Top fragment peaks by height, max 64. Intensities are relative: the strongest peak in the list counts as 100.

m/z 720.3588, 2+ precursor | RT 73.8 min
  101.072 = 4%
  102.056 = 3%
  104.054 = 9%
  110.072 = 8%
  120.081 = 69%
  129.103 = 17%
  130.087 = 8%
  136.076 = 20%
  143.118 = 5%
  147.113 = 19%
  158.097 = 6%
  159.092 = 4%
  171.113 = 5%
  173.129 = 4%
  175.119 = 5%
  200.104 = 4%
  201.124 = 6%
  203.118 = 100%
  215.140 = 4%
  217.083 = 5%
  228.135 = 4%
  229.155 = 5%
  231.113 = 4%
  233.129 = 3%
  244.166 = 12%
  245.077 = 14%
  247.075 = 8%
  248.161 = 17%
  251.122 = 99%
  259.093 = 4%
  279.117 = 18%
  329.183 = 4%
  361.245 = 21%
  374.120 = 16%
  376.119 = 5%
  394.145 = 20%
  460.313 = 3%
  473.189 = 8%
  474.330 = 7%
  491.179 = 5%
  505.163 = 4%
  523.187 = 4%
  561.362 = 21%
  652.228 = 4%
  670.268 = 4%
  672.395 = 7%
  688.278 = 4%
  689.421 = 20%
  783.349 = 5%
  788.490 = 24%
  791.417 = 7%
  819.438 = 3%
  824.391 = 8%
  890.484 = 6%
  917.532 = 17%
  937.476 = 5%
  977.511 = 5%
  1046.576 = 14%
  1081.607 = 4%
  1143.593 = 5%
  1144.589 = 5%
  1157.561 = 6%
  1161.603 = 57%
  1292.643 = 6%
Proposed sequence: FMDEEVQSILTK
Estimated probability: 0.99
Runners-up: nothing close
Molecular formula: C63H102N14O22S
Monoisotopic mass: 1438.7014 Da
Mass error: +1.2 ppm
Matched intensity: 70%
From protein: Small ribosomal subunit protein mS22 (MRPS22, P82650)
Residues: 70-81
Organism: Homo sapiens
Observed mass: 1438.703 Da
Residues whose order the peaks leave open: none
Peak identities:
* 101.072 = imm Q
* 102.056 = imm E
* 104.054 = imm M
* 120.081 = imm F
* 129.103 = y1-H2O
* 130.087 = y1-NH3
* 147.113 = y1
* 173.129 = int(SI-CO)
* 201.124 = int(SI)
* 215.140 = int(LT)
* 217.083 = int(DE-CO)
* 228.135 = int(VQ)
* 245.077 = int(DE)
* 247.075 = int(MD)
* 248.161 = y2
* 251.122 = a2
* 259.093 = int(EE)
* 279.117 = b2
* 329.183 = int(QSI)
* 361.245 = y3
* 374.120 = int(DEE)
* 376.119 = int(MDE)
* 394.145 = b3
* 473.189 = int(DEEV)
* 474.330 = y4
* 505.163 = int(MDEE)
* 523.187 = b4
* 561.362 = y5
* 652.228 = b5
* 672.395 = y6-NH3
* 689.421 = y6
* 788.490 = y7
* 917.532 = y8
* 1046.576 = y9
* 1143.593 = y10-H2O
* 1144.589 = y10-H2O M+1
* 1161.603 = y10
* 1292.643 = y11

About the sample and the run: This one is from Homo sapiens. The sample: material: bladder tissue; method: LC-MS/MS, Q Exactive HF. Dissociation method: HCD.